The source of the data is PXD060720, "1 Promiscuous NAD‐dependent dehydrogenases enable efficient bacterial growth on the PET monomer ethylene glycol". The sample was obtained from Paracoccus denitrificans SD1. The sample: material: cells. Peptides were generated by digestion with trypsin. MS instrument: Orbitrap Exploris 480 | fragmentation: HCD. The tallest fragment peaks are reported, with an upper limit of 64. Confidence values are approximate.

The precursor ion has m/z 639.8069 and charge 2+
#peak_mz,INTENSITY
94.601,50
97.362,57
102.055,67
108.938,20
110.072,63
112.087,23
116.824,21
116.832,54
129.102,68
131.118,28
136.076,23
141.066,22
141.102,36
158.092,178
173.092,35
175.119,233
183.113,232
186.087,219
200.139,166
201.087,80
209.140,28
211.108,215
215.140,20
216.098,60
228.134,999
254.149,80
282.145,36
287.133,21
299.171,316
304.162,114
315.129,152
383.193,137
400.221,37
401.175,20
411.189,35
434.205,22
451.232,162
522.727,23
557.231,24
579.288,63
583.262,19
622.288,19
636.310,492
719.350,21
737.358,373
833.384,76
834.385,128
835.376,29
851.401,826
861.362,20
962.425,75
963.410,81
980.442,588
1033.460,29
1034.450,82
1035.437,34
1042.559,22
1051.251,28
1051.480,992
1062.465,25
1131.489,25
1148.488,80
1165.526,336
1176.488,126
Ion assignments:
175.119	y1 +R
304.162	y2 +E
451.232	y3 +F
579.288	y4 +Q
636.310	y5 +G
737.358	y6 +T
851.401	y7 +N
980.442	y8 +E
1051.480	y9 +A
1165.526	y10 +N
583.262	y10++
228.134	b2 +IN
299.171	b3 +A
158.092	y1-NH3
287.133	y2-NH3
434.205	y3-NH3
719.350	y6-H2O
833.384	y7-H2O
962.425	y8-H2O
963.410	y8-NH3
1033.460	y9-H2O
1034.450	y9-NH3
1148.488	y10-NH3
211.108	b2-NH3
282.145	b3-NH3
411.189	b4-NH3
200.139	a2
173.092	internal AE-CO
186.087	internal NA
201.087	internal AE
216.098	internal NT
315.129	internal NAE
401.175	internal NTGQ
102.055	E immonium
112.087	R-NH3 immonium
Possible sequences:
#1 INAENTGQFER, 99%
Modified residues: none
Formula: C53H83N17O20
Calculated mass: 1277.6000 Da
Mass error: -0.6 ppm
Explained intensity: 83%
Backbone bonds with an ion: 10 of 10
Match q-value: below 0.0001
From protein: Iron-regulated ABC transporter membrane component SufB (Pden_3964, A1B936)
Protein positions: 239-249
Measured neutral mass: 1277.599 Da